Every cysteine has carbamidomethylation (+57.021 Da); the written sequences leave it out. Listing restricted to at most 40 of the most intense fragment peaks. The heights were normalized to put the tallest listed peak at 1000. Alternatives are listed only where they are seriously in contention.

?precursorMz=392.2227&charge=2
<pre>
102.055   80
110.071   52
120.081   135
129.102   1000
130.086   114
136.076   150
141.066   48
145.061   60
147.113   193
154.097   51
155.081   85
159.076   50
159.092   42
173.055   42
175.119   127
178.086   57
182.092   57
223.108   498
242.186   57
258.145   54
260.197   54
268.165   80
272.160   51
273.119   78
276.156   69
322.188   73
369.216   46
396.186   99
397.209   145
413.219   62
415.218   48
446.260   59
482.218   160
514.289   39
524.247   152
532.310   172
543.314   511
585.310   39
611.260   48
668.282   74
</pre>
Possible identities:
1. TVHEGLK 60%
2. TVGHLEK 20%
3. TGVIHEK 15%
Peak labels (best match): 129.102 y1-H2O; 147.113 y1; 524.247 b5; 130.086 y1-NH3; 102.055 immonium E; 446.260 y4; 242.186 y2-H2O; 260.197 y2; 110.071 immonium H

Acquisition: The study's record names Homo sapiens and Mus musculus. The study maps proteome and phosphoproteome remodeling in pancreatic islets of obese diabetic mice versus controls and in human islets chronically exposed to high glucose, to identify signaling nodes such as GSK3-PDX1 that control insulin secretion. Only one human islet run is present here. Conditions of this sample: material: pancreatic islets. The enzyme used for digestion was trypsin. Fragment spectra were generated by HCD and measured on Q Exactive.